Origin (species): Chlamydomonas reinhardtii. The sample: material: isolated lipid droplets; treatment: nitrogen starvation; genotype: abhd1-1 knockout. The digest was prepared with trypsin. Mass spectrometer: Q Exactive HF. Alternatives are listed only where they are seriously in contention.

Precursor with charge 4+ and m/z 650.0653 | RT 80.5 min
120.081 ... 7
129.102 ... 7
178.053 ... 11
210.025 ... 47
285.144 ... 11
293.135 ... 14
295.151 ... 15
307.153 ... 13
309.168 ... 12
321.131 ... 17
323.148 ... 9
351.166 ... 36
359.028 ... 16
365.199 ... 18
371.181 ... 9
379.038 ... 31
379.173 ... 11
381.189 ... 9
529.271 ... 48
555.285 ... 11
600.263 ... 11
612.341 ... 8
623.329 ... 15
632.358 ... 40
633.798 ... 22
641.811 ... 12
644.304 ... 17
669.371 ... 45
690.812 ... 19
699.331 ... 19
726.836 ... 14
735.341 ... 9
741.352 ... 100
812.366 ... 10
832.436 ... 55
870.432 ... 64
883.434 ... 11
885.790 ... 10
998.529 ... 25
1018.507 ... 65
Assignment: QHSPDGTKEAFQAAVFAAPDGPEAR
Probability correct: 90%
Chemical formula: C113H169N33O38 | Calculated mass: 2596.2306 Da | Precursor error: +0.6 ppm | Share of listed intensity explained: 29% | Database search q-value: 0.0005 | Protein: Uncharacterized protein (CHLRE_09g411300v5, A0A2K3DFL2) | Residues: 107-131 | Taxon: Chlamydomonas reinhardtii | Precursor neutral mass: 2596.232 Da
Ion assignments:
120.081 ... 7 [imm(F)]
129.102 ... 7 [?]
178.053 ... 11 [?]
210.025 ... 47 [?]
285.144 ... 11 [?]
293.135 ... 14 [?]
295.151 ... 15 [?]
307.153 ... 13 [?]
309.168 ... 12 [?]
321.131 ... 17 [?]
323.148 ... 9 [?]
351.166 ... 36 [b10+++]
359.028 ... 16 [?]
365.199 ... 18 [?]
371.181 ... 9 [y7++]
379.038 ... 31 [?]
379.173 ... 11 [?]
381.189 ... 9 [?]
529.271 ... 48 [y5]
555.285 ... 11 [?]
600.263 ... 11 [?]
612.341 ... 8 [?]
623.329 ... 15 [?]
632.358 ... 40 [?]
633.798 ... 22 [?]
641.811 ... 12 [?]
644.304 ... 17 [y6]
669.371 ... 45 [?]
690.812 ... 19 [b13-NH3++]
699.331 ... 19 [b13++]
726.836 ... 14 [?]
735.341 ... 9 [?]
741.352 ... 100 [y7]
812.366 ... 10 [?]
832.436 ... 55 [?]
870.432 ... 64 [?]
883.434 ... 11 [y9]
885.790 ... 10 [?]
998.529 ... 25 [?]
1018.507 ... 65 [?]